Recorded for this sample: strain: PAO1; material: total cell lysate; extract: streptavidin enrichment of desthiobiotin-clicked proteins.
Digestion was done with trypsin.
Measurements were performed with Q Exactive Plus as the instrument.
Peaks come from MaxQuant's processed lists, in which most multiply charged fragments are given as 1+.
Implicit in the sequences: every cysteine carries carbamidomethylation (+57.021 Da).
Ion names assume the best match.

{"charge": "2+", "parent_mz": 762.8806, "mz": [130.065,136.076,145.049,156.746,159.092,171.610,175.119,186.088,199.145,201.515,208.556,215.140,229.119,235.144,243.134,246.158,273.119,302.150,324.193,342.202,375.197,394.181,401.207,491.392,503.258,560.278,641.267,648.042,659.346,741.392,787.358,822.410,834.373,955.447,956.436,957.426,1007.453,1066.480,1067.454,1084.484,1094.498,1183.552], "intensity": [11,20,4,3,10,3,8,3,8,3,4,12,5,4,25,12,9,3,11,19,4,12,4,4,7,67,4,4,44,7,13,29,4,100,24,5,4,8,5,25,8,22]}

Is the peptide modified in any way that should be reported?
No.

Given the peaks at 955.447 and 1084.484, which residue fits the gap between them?
Subtraction gives 129.037, which matches the residue mass of glutamate (E) (129.043).

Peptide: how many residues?
The peptide is 14 residues long.

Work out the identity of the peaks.
y1 175.119
VV internal 199.145
a2 215.140
VE internal 229.119
b2 243.134
b3-H2O 324.193
b3 342.202
y3 375.197
y7²⁺ 394.181
y7 787.358
y9 955.447
y10-H2O 1066.480
y10-NH3 1067.454
y10 1084.484
y11 1183.552

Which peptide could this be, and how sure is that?
EIVVEPAPEADAER
ID confidence: 99%

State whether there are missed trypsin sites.
Zero.

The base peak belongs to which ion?
The peak at m/z 955.447 is the ion y9, which here means the last 9 residues (PAPEADAER), charge 1+.

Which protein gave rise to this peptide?
RecBCD enzyme subunit RecB (recB, A0A5E5QZR5), residues 907 to 920 (other genes whose proteins hold it: 2).

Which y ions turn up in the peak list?
y1, y3, y7, y9, y10 and y11.